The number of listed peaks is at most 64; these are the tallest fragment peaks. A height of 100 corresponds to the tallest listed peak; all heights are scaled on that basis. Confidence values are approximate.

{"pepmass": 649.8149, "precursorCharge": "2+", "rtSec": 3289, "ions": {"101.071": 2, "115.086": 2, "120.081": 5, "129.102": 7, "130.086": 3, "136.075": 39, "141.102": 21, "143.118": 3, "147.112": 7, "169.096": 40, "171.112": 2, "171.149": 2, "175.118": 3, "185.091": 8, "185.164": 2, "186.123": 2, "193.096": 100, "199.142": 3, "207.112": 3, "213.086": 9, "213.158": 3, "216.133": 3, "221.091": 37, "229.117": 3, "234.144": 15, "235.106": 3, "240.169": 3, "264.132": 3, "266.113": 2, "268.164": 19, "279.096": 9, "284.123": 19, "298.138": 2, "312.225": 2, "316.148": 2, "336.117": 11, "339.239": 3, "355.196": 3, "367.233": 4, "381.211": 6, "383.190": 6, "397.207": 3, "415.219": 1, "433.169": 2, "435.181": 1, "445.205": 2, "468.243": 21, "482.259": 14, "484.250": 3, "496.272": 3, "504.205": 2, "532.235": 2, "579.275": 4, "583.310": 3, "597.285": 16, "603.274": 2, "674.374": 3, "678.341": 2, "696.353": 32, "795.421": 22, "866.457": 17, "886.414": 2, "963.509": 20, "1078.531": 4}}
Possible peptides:
  GYDPAVVESFSK (confidence 99%)
Modified residues: none | Molecular formula: C59H87N13O20 | Error: -2.9 ppm | Intensity explained: 93% | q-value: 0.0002 | Protein's organism: Nitrospira moscoviensis | Residues the ladder does not order: G1-Y2
Assignments: {"imm F": 120.081, "y1-H2O": 129.102, "y1-NH3": 130.086, "imm Y": 136.075, "internal-PA-CO": 141.102, "internal-AV-CO": 143.118, "y1": 147.112, "internal-PA": 169.096, "internal-AV": 171.112, "internal-VV-CO": 171.149, "internal-DP-CO": 185.091, "a2": 193.096, "internal-VV": 199.142, "internal-SF-CO": 207.112, "internal-DP": 213.086, "y2-H2O": 216.133, "b2": 221.091, "internal-VE": 229.117, "y2": 234.144, "internal-SF": 235.106, "internal-PAV": 268.164, "internal-YD": 279.096, "internal-DPA": 284.123, "internal-VES-H2O": 298.138, "internal-VES": 316.148, "b3": 336.117, "internal-PAVV": 367.233, "y3": 381.211, "internal-DPAV": 383.190, "internal-VVES": 415.219, "b4": 433.169, "y4": 468.243, "y9^2": 482.259, "internal-PAVVE": 496.272, "b5": 504.205, "y5-H2O": 579.275, "internal-PAVVES": 583.310, "y5": 597.285, "b6": 603.274, "y6-H2O": 678.341, "y6": 696.353, "y7": 795.421, "y8": 866.457, "y9": 963.509, "y10": 1078.531}

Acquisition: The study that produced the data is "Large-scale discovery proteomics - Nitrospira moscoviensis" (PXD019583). The specimen is from Nitrospira moscoviensis. Deep discovery proteomics of the nitrite-oxidizing bacterium Nitrospira moscoviensis grown on nitrite in a membrane bioreactor, to confirm expression of a genome-scale metabolic model. A soluble/whole-cell protein digest was split into 8 high pH reversed-phase fractions, and a membrane protein fraction was digested with five protease schemes; each was injected in duplicate. Conditions of this sample: run type: fraction series; strain: M-1; genome: NZ_CP011801.1; material: cells; medium: NOB mineral salts medium with nitrite; setting: membrane bioreactor, steady state; extract: soluble protein fraction, high pH reversed-phase fractionated; fraction: high pH fraction 3. Digestion was done with trypsin. Acquisition instrument: Q Exactive.